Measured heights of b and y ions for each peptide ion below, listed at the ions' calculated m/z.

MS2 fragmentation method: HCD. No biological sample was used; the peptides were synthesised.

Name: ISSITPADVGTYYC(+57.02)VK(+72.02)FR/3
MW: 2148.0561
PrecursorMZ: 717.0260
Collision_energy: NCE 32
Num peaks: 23
175.119 100 y1
201.123 94 b2
261.655 1 y3++
288.155 29 b3
311.190 23 y4++
322.187 49 y2
401.239 21 b4
472.737 20 y6++
502.287 39 b5
522.303 77 y3
554.268 3 y7++
604.792 10 y8++
621.372 45 y4
633.303 4 y9++
775.869 2 y12++
785.404 17 b8
874.919 9 y14++
884.472 12 b9
974.977 10 y16++
1042.542 8 b11
1205.605 5 b12
1265.598 14 y9
1748.831 3 y14

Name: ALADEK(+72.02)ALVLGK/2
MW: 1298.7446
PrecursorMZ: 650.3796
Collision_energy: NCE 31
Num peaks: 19
147.113 39 y1
185.128 100 b2
204.134 43 y2
256.166 11 b3
317.218 42 y3
371.193 7 b4
386.198 14 b7++
416.287 17 y4
529.371 13 y5
558.319 3 y10++
600.408 22 y6
700.351 13 b6
771.388 2 b7
800.524 16 y7
884.472 10 b8
929.567 16 y8
983.541 1 b9
1044.594 20 y9
1115.631 43 y10

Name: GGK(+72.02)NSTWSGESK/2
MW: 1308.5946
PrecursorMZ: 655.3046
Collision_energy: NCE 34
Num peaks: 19
115.050 5 b2
147.113 14 y1
234.145 46 y2
315.166 100 b3
363.187 6 y3
420.209 36 y4
429.209 4 b4
498.225 1 y9++
507.241 62 y5
516.241 3 b5
582.252 3 b11++
598.283 1 y10++
617.289 1 b6
693.320 41 y6
794.368 30 y7
881.400 47 y8
947.422 2 b9
995.443 59 y9
1195.559 1 y10

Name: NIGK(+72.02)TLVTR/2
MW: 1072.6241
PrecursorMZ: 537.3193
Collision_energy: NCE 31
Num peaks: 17
175.119 8 y1
228.134 23 b2
244.663 1 y4++
276.167 8 y2
285.156 3 b3
295.187 1 y5++
375.235 8 y3
395.245 2 y6++
450.263 1 b8++
480.298 2 y8++
488.319 9 y4
586.320 1 b5
589.367 28 y5
699.404 1 b6
789.483 10 y6
846.504 100 y7
959.588 1 y8

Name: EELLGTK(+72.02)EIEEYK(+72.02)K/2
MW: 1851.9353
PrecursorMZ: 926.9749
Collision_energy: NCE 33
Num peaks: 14
147.113 26 y1
259.092 100 b2
347.229 45 y2
372.177 43 b3
510.292 22 y3
639.335 23 y4
768.377 25 y5
881.461 25 y6
972.488 12 b8
1010.504 32 y7
1210.620 25 y8
1311.668 10 y9
1368.689 68 y10
1481.773 8 y11

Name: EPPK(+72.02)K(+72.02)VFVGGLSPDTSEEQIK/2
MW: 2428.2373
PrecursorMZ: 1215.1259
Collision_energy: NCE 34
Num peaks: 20
147.113 23 y1
227.103 17 b2
260.197 34 y2
388.255 11 y3
517.298 34 y4
646.341 17 y5
724.388 18 b5
733.373 25 y6
823.456 12 b6
834.420 45 y7
949.447 12 y8
970.524 9 b7
1046.500 100 y9
1069.593 10 b8
1133.532 38 y10
1303.638 19 y12
1360.659 91 y13
1459.728 26 y14
1606.796 39 y15
1705.864 10 y16

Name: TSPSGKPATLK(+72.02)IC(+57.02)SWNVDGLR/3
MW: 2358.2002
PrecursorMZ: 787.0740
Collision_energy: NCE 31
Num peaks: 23
175.119 94 y1
189.087 23 b2
280.164 6 y5++
286.140 6 b3
288.203 22 y2
337.185 19 y6++
345.224 100 y3
460.251 30 y4
558.288 10 b6
559.320 29 y5
570.817 7 b11++
673.363 64 y6
707.374 1 b13++
750.890 6 b14++
859.442 13 y7
940.510 7 b10
946.474 66 y8
994.025 9 y17++
1007.999 7 b18++
1106.505 3 y9
1140.626 52 b11
1253.710 1 b12
1686.852 18 b15

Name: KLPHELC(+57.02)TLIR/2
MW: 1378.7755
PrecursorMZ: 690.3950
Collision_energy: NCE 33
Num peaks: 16
175.119 14 y1
242.186 3 b2
288.203 5 y2
401.287 2 y3
476.298 1 b4
490.255 1 b8++
502.335 2 y4
521.279 67 y8++
569.805 100 y9++
626.348 5 y10++
662.365 6 y5
775.449 24 y6
904.492 58 y7
1041.551 16 y8
1138.604 45 y9
1251.688 2 y10

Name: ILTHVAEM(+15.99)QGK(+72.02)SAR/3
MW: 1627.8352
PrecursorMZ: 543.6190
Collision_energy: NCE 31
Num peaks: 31
175.119 100 y1
227.175 12 b2
246.156 15 y2
267.156 2 y4++
282.679 4 b5++
295.666 10 y5++
328.223 1 b3
333.188 34 y3
359.696 3 y6++
382.719 2 b7++
456.236 30 b8++
533.253 6 y9++
533.304 39 y4
548.776 14 b10++
564.350 9 b5
582.788 1 y10++
590.326 92 y5
635.388 3 b6
692.350 6 b12++
701.841 25 y12++
718.384 30 y6
727.869 4 b13++
758.383 25 y13++
764.430 10 b7
911.466 19 b8
994.462 5 y8
1039.524 1 b9
1065.499 11 y9
1096.546 1 b10
1164.568 1 y10
1301.627 3 y11

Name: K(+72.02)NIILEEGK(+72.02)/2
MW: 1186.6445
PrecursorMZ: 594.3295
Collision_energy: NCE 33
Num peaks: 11
315.166 100 b2
405.198 33 y3
428.250 43 b3
534.241 29 y4
541.334 5 b4
647.325 52 y5
654.419 2 b5
760.409 50 y6
783.461 1 b6
873.493 37 y7
987.536 23 y8